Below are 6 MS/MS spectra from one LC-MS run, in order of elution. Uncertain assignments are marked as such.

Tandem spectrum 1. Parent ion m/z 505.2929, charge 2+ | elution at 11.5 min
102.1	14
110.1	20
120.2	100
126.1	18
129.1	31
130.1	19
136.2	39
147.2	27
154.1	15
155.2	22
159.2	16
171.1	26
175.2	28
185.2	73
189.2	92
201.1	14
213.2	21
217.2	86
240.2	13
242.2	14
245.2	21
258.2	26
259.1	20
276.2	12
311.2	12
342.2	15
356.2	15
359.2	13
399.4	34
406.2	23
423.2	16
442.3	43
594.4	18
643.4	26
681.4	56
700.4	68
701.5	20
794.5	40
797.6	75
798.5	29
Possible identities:
1. VIPGSNPAVR, 90%
Cleavages seen: 5 of 9 | Protein: tRNA selenocysteine-associated protein 1 (551421, A0A7M7R7R0) | Position in protein: 74-83 | Precursor neutral mass: 1008.571 Da
Marked peaks:
175.2,y_1
185.2,a_2
213.2,b_2
399.4,y_8(2+)
442.3,y_4
643.4,y_6
700.4,y_7
701.5,y_7 iso1
797.6,y_8
798.5,y_8 iso1

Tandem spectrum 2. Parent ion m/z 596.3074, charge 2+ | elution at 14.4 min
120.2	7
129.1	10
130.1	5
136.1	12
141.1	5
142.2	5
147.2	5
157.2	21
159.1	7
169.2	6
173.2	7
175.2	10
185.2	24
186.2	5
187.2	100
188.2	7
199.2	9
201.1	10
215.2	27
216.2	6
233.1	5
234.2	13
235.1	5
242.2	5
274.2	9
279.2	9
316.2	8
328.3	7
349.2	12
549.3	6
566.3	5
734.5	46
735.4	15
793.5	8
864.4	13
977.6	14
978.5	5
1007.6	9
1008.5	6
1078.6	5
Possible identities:
1. TILAEDTVDSK, 98%
Cleavages seen: 7 of 10 | Protein: Uncharacterized protein LOC408724 (LOC408724, A0A7M7TEW4) | Position in protein: 260-270 | Precursor neutral mass: 1190.600 Da
Marked peaks:
129.1,y_1-H2O
147.2,y_1
187.2,a_2
215.2,b_2
234.2,y_2
328.3,b_3
349.2,y_3
549.3,y_5
793.5,y_7
864.4,y_8
977.6,y_9
978.5,y_9 iso1

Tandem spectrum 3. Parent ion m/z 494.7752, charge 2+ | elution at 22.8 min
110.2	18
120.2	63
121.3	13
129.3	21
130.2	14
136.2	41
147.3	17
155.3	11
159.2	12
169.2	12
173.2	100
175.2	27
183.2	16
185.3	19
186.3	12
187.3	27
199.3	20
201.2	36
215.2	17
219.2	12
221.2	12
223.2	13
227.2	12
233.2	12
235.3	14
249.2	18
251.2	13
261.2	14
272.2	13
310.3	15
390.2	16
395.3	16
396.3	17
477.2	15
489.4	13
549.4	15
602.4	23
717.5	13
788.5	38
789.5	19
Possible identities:
1. SIADLVSQR, 95%
Cleavages seen: 6 of 8 | Protein: Syntaxin-8 (LOC552098, A0A7M7RBE8) | Position in protein: 151-159 | Precursor neutral mass: 987.536 Da
Marked peaks:
173.2,a_2
175.2,y_1
183.2,b_2-H2O
201.2,b_2
272.2,b_3
390.2,y_3
489.4,y_4
602.4,y_5
717.5,y_6
788.5,y_7
789.5,y_7 iso1

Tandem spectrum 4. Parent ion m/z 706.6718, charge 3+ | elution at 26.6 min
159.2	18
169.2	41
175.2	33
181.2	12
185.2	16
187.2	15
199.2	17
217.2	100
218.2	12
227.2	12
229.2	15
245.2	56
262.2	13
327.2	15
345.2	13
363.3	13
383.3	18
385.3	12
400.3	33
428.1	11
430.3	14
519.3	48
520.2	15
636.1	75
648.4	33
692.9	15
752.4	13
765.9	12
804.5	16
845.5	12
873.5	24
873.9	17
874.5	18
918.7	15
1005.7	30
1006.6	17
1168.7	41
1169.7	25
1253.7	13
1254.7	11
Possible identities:
1. DEQGGTFIPASQRPDGTWR, 90%
Cleavages seen: 8 of 18 | Protein: Partner of Y14 and mago (410103, A0A7M7G907) | Position in protein: 8-26 | Precursor neutral mass: 2116.994 Da
Marked peaks:
159.2,Imm-W
175.2,y_1
181.2,y_2(2+)
187.2,b_3(2+)
217.2,a_2
227.2,b_2-H2O
245.2,b_2
345.2,a_3
430.3,b_4
519.3,y_4
520.2,y_4 iso1
636.1,y_11(2+)
765.9,y_13(2+)
873.5,y_16(2+)
1253.7,y_11-NH3
1254.7,y_11-NH3 iso1

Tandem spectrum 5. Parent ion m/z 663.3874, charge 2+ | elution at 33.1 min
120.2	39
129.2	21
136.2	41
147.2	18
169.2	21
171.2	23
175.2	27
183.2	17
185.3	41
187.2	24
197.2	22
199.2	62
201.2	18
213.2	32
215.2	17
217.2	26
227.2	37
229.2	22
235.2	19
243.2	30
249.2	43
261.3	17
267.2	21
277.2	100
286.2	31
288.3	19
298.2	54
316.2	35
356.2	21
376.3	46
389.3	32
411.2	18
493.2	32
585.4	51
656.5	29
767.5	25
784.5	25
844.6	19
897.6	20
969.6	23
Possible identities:
1. ESVLIQAPVIEK, 99%
Cleavages seen: 8 of 11 | Protein: Eukaryotic translation initiation factor 4 gamma isoform X1 (Eif4g, A0A7M7L987) | Position in protein: 885-896 | Precursor neutral mass: 1324.760 Da
Marked peaks:
129.2,y_1-H2O
147.2,y_1
199.2,b_2-H2O
217.2,b_2
288.3,a_3
298.2,b_3-H2O
316.2,b_3
389.3,y_3
411.2,b_4-H2O
585.4,y_5
656.5,y_6
767.5,y_7-NH3
784.5,y_7
897.6,y_8

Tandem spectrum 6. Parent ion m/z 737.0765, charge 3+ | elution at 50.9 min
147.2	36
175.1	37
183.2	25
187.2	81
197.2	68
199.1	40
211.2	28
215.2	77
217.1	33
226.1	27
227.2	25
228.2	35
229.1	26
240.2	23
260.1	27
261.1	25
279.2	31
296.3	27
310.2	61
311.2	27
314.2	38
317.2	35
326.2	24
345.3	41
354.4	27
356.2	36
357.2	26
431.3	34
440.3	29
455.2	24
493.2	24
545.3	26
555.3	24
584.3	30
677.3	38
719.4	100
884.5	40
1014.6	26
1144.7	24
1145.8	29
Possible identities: unknown
Precursor neutral mass: 2208.208 Da

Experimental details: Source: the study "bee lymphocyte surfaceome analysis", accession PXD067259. Sampled organism(s): Apis mellifera. The study maps the cell surface proteome (surfaceome) of honey bee hemocytes to catalogue proteins that mediate immune cell interactions. Hemocytes were shaved with trypsin to release surface peptides, which were analysed by shotgun proteomics alongside transcriptomics. The sample: material: hemocytes; extract: cell-surface tryptic shaving peptides. Protease used: trypsin. Data were collected with HCD fragmentation on Orbitrap Exploris 240. Expect fragment mass errors of up to 0.5 m/z.